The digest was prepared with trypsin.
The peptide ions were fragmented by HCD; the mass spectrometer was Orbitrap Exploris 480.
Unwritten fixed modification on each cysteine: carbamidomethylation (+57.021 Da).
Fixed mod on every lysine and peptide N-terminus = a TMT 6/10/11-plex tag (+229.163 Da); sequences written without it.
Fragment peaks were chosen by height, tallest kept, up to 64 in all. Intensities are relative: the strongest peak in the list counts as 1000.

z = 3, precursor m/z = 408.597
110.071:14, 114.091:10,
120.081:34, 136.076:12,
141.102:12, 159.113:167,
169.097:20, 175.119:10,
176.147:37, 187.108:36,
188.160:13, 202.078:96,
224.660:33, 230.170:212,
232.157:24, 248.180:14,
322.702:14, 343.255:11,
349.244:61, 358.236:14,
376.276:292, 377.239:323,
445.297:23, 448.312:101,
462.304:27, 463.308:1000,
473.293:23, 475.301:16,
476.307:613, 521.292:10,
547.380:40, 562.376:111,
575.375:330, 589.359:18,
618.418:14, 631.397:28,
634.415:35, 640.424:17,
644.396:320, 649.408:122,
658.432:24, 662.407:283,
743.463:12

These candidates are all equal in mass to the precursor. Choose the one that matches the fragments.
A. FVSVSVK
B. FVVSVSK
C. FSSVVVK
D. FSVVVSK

Option: B; peptide: FVVSVSK.

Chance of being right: 99%
Fragment matches: imm F (120.081), internal VS-CO (159.113), internal VS-H2O (169.097), internal VS (187.108), intact tag (230.170), y2++ (232.157), a1 (349.244), y1 (376.276), b1 (377.239), y2-H2O (445.297), a2 (448.312), y2 (463.308), b2 (476.307), a3 (547.380), y3 (562.376), b3 (575.375), y4-H2O (631.397), a4 (634.415), b4-H2O (644.396), y4 (649.408), b4 (662.407), b5-H2O (743.463)